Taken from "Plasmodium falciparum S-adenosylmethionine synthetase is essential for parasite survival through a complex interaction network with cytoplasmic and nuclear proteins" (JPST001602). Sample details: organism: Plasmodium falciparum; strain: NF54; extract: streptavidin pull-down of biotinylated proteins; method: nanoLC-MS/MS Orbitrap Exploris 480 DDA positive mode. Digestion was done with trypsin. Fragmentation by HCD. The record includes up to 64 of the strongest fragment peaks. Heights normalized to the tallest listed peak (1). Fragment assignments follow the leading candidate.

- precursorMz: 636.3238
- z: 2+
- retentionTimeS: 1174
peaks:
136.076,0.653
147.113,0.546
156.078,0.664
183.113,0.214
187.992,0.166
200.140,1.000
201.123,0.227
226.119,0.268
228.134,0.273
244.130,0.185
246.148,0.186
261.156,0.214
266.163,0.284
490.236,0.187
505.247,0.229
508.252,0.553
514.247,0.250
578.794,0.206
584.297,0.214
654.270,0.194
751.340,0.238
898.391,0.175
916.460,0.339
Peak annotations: 147.113 y1 +K | 261.156 y2 +N | 916.460 y7 | 228.134 b2 +NI | 751.340 b6 | 244.130 y2-NH3 | 514.247 y8-NH3++ | 200.140 a2 | 508.252 int. IQHE
Sequences that fit:
1. NIQHEEFLNK (99%)
Modifications: none
Molecular formula: C56H86N16O18
Calculated mass: 1270.6306 Da
Explained intensity: 48%
Backbone bonds with an ion: 5 of 9
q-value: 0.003
Measured neutral mass: 1270.633 Da